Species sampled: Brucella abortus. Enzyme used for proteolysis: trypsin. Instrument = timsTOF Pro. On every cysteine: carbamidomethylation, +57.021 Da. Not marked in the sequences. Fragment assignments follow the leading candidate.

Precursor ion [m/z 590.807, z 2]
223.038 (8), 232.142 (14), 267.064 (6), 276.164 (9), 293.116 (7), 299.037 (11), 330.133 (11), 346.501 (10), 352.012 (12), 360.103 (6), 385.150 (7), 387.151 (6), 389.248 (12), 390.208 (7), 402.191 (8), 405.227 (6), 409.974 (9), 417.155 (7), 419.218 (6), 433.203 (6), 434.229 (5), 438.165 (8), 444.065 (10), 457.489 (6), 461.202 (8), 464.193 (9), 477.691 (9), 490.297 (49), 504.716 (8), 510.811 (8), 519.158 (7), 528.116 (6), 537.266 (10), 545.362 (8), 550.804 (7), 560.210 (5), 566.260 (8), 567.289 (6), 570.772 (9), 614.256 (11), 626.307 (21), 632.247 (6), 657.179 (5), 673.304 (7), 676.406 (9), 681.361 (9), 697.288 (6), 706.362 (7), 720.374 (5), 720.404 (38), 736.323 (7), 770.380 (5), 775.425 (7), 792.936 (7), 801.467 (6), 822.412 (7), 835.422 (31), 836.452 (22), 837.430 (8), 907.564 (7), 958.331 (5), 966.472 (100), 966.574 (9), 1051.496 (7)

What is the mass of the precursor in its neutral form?
The neutral mass is 1179.599 Da, from (m/z − 1.00728) × 2.

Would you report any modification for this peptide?
No.

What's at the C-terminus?
R, that is, arginine.

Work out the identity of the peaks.
276.164 -> y2 +TR | 389.248 -> y3 +L | 490.297 -> y4 +T | 720.404 -> y6 +MV | 835.422 -> y7 +D | 966.472 -> y8 +M | 461.202 -> b4 | 673.304 -> b6-H2O

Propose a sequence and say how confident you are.
1. TIMDMVTLTR (high)

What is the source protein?
Acyl-CoA dehydrogenase family protein (BruAb2_0626, Q577Z7), residues 297 to 306.

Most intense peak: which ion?
Assignment for m/z 966.472: y8, i.e. the last 8 residues (MDMVTLTR), charge 1+.

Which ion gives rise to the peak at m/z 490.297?
It is y4 at m/z 490.297: the last 4 residues (TLTR), charge 1+.